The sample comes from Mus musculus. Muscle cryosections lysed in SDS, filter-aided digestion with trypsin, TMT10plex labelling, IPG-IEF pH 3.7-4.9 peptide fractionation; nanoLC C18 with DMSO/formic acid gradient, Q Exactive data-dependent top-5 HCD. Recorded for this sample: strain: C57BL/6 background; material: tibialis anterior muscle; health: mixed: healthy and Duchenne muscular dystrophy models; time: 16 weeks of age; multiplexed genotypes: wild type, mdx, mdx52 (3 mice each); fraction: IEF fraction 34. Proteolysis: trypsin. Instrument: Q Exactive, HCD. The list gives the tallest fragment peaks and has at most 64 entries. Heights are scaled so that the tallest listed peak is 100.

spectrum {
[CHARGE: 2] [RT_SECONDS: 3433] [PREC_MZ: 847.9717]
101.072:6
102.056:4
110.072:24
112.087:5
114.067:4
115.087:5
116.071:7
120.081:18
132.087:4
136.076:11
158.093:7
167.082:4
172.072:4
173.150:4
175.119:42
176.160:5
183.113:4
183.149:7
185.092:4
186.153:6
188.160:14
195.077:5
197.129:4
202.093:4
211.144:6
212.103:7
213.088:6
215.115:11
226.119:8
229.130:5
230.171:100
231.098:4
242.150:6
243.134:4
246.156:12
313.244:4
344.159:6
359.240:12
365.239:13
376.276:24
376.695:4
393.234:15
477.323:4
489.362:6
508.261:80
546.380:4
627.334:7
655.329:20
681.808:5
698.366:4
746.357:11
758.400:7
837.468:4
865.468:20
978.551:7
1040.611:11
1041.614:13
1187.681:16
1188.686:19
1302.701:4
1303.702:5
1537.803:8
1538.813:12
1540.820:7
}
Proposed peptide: (+229.16)-YDFPLLQTELAR [secure, 99%]
Calculated mass: 1693.9242 Da
Mass error: +2.7 ppm
Matched intensity: 68%
Bonds covered: 8 of 11
Protein: Three-prime repair exonuclease 1 (Trex1, Q91XB0)
Residues: 129-140
Taxon: Mus musculus
Observed mass: 1693.929 Da
Residues the ladder does not order: P4-L5, Q7-E9
Fragment ions: 101.072 -> immonium Q, 102.056 -> immonium E, 112.087 -> immonium R-NH3, 120.081 -> immonium F, 136.076 -> immonium Y, 158.093 -> y1-NH3, 175.119 -> y1, 183.149 -> int(PL-CO), 211.144 -> int(PL), 213.088 -> int(TE-H2O), 229.130 -> y2-NH3, 230.171 -> intact tag, 231.098 -> int(TE), 242.150 -> int(LQ), 243.134 -> int(EL), 246.156 -> y2, 359.240 -> y3, 365.239 -> a1, 393.234 -> b1, 508.261 -> b2, 627.334 -> a3, 655.329 -> b3, 837.468 -> a5, 865.468 -> b5, 978.551 -> b6, 1040.611 -> y9, 1041.614 -> y9+i, 1187.681 -> y10, 1188.686 -> y10+i, 1302.701 -> y11, 1303.702 -> y11+i